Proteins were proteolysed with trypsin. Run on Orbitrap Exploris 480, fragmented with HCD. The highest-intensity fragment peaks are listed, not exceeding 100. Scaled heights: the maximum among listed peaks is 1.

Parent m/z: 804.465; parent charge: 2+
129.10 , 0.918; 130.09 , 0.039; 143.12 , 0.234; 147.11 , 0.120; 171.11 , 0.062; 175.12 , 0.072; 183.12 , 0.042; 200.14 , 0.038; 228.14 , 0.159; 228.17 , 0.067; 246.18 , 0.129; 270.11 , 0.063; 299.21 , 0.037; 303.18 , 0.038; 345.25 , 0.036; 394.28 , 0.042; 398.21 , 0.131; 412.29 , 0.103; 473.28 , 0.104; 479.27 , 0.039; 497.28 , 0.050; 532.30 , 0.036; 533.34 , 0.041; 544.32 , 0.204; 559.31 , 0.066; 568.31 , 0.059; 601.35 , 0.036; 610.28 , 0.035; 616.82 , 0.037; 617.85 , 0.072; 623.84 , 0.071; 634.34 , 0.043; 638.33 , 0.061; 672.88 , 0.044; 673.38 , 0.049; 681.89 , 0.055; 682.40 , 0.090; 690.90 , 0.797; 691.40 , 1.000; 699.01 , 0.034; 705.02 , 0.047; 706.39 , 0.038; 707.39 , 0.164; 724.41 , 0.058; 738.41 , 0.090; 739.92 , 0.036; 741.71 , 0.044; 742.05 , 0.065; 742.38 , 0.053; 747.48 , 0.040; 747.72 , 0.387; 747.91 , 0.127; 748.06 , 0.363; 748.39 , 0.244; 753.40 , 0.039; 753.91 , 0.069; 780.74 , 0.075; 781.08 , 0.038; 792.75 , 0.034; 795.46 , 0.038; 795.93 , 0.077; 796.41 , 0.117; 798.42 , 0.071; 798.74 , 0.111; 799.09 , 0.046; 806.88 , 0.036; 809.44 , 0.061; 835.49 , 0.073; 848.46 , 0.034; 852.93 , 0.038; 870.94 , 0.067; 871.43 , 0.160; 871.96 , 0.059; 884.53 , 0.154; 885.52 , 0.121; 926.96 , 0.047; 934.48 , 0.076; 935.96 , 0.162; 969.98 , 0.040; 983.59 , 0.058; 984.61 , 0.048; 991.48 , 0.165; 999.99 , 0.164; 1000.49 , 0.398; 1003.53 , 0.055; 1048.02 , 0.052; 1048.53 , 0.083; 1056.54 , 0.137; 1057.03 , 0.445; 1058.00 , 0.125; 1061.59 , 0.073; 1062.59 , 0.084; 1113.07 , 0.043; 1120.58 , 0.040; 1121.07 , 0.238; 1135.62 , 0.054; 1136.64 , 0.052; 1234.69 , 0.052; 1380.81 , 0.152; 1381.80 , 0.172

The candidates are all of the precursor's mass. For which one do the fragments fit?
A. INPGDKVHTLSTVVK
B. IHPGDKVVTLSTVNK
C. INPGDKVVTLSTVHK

Best fit: A

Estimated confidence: confident, 99%
Ions assigned: 129.10 y1-H2O | 130.09 y1-NH3 | 147.11 y1 | 200.14 a2 | 228.14 b2 | 228.17 y2-H2O | 246.18 y2 | 345.25 y3 | 533.34 y5 | 623.84 b12-NH3 2+ | 672.88 b13-H2O 2+ | 673.38 b13-H2O 2+ isotope | 681.89 y13-H2O 2+ | 682.40 y13-NH3 2+ | 690.90 y13 2+ | 691.40 y13 2+ isotope | 706.39 b7-H2O | 724.41 b7 | 747.91 y14 2+ | 795.46 p-H2O 2+ | 884.53 y8 | 983.59 y9 | 1380.81 y13